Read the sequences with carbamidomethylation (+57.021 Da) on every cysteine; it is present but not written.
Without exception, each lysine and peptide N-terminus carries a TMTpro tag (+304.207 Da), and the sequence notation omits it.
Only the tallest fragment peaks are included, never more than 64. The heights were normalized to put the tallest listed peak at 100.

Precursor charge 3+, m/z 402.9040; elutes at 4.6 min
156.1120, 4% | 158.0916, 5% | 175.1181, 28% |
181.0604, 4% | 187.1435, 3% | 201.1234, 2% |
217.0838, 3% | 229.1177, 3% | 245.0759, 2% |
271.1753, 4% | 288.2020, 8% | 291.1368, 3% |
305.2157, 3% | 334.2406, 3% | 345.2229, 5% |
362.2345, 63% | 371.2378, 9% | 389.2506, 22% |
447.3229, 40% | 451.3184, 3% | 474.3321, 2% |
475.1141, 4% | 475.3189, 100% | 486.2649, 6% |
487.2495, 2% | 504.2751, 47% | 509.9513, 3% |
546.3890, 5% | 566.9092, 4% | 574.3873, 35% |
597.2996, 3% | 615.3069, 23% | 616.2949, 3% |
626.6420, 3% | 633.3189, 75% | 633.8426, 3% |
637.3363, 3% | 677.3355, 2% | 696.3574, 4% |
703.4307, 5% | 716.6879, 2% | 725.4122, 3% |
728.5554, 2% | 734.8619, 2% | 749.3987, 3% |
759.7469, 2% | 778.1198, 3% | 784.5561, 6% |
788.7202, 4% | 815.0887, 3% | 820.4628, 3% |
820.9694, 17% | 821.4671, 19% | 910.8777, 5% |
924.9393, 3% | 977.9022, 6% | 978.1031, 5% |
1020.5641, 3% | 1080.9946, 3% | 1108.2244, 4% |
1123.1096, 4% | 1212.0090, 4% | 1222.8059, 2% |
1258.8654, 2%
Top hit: GLVEDTLR (near certain, 99%)
Modifications: only the fixed ones
Intensity explained: 75%
Bond coverage: 7 of 7
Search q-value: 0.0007
Source protein: Plectin (PLEC, Q15149)
Protein positions: 2048-2055
Order not shown by the fragments: none
Peaks accounted for: 175.1181 (y1), 288.2020 (y2), 389.2506 (y3), 504.2751 (y4), 633.3189 (y5), 362.2345 (b1), 475.3189 (b2), 574.3873 (b3), 703.4307 (b4), 158.0916 (y1-NH3), 271.1753 (y2-NH3), 371.2378 (y3-H2O), 486.2649 (y4-H2O), 487.2495 (y4-NH3), 615.3069 (y5-H2O), 616.2949 (y5-NH3), 334.2406 (a1), 447.3229 (a2), 546.3890 (a3), 201.1234 (internal VE-CO), 229.1177 (internal VE), 245.0759 (internal ED), 305.2157 (intact tag)

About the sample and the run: Material from Homo sapiens was analysed. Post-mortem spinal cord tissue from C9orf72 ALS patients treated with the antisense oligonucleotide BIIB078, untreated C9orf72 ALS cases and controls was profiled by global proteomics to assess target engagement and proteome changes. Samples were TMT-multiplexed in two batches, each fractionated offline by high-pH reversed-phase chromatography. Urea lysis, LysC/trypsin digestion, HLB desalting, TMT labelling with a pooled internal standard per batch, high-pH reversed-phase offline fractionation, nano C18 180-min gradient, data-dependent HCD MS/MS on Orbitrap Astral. Sample details: run type: fraction series; material: spinal cord tissue; extract: high-pH reversed-phase peptide fraction; fraction: 60. Protease for the digest: trypsin. Setup: Orbitrap Astral, HCD.